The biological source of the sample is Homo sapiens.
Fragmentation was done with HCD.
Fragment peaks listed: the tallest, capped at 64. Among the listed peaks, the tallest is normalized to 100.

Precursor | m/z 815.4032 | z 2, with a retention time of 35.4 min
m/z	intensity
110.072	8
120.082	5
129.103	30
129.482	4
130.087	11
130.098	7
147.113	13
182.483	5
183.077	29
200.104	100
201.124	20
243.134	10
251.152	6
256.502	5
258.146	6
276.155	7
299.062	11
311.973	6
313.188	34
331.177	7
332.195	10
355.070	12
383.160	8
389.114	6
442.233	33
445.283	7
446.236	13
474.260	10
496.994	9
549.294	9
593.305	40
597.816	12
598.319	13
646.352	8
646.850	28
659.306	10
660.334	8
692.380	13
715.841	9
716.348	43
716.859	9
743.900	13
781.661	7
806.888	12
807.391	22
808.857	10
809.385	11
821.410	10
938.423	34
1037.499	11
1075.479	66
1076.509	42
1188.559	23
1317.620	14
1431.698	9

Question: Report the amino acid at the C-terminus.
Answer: The residue is lysine (K).

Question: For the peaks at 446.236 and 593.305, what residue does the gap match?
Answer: The peaks are 147.069 apart, matching phenylalanine (F) with residue mass 147.068.

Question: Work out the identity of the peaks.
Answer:
m/z 147.11: y1 +K
m/z 332.20: y3 +GQ
m/z 446.24: y4 +N
m/z 593.31: y5 +F
m/z 809.39: y7 +TD
m/z 938.42: y8 +E
m/z 1075.48: y9 +H
m/z 1188.56: y10 +L
m/z 1317.62: y11 +E
m/z 659.31: y11^2
m/z 715.84: y12^2 +I
m/z 442.23: b3 +[Carbamyl]-RIE
m/z 692.38: b5 +LH
m/z 1037.50: b8 +ETD
m/z 129.10: y1-18
m/z 130.09: y1-17
m/z 258.15: y2-17
m/z 806.89: precursor-17^2
m/z 110.07: imm H
m/z 120.08: imm F
m/z 807.39: precursor-17^2 isotope

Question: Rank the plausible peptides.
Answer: [Carbamyl]-RIELHETDFNGQK
How sure: 0.90